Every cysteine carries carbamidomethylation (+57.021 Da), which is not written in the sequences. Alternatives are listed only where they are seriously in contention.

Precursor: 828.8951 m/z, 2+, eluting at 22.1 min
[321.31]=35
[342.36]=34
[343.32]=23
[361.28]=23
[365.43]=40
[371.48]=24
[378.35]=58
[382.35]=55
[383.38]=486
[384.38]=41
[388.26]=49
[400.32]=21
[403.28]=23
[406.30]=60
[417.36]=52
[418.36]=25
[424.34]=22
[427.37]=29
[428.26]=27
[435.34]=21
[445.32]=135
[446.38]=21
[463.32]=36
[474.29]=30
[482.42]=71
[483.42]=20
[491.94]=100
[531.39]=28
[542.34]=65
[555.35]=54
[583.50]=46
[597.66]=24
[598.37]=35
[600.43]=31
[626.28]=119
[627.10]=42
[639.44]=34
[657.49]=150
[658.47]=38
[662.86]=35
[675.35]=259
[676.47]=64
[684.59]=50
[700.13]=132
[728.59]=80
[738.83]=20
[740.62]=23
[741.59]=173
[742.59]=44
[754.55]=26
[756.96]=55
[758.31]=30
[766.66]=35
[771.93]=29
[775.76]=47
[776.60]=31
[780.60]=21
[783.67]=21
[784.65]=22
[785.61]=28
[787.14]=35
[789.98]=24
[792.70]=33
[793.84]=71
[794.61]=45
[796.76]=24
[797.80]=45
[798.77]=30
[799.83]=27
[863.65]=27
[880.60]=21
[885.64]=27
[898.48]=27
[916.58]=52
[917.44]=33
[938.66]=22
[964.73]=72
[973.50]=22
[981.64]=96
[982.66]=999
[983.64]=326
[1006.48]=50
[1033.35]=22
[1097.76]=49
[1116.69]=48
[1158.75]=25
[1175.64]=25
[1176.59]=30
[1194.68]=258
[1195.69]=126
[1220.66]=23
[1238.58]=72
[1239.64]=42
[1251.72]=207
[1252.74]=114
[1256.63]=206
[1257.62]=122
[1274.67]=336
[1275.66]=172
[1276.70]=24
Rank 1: SGGGFGPDPGSGTTVPTR(+10.01)
Est. probability: 0.99
Modified residues: a heavy SILAC label on R18
Bond coverage: 11 of 17
From protein: Sentrin-specific protease 3 (Senp3, Q9EP97)
Protein positions: 42-59
Organism: Mus musculus
Measured neutral mass: 1655.776 Da
Order not shown by the fragments: S1-G3, P7-D8, G10-S11, P16-R18
Assigned peaks:
ion	m/z
y10	982.66
y3	383.38
b15	1274.67
y10 13C	983.64
b8	675.35
y12	1194.68
y13	1251.72
b15-H2O	1256.63
y7	741.59
b15 13C	1275.66
b8-H2O	657.49
b6-H2O	445.32
y14++	700.13
y12 13C	1195.69
b15-H2O 13C	1257.62
y13++	626.28
y13 13C	1252.74
y10++	491.94
y15++	728.59
y4	482.42
b7-H2O	542.34
b8 13C	676.47
b5	406.30
a5	378.35
y6	684.59
b5-H2O	388.26
y5	583.50
y7 13C	742.59
y3 13C	384.38
b8-H2O 13C	658.47
b6	463.32
b11-H2O	898.48
y9	885.64
b14	1175.64
b12	973.50
b6-H2O 13C	446.38
a6	435.34
y4 13C	483.42

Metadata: The sample was sourced from Mus musculus. FLAG immunoprecipitation, SDS elution, SDS-PAGE with 5-7 gel slices per lane, trypsin digestion; nano reverse-phase C18 LC, LTQ-Orbitrap Velos with CID; SILAC light versus heavy (Lys6 or Lys8/Arg10) label swap. The sample: material: embryonic stem cells; silac mix: empty vector IP (light) vs Tet1 FLAG IP (heavy). Proteins were subjected to digestion with trypsin. Recorded with CID fragmentation (instrument: LTQ Orbitrap Velos). Low-resolution MS/MS; allow 0.5 m/z on fragment masses.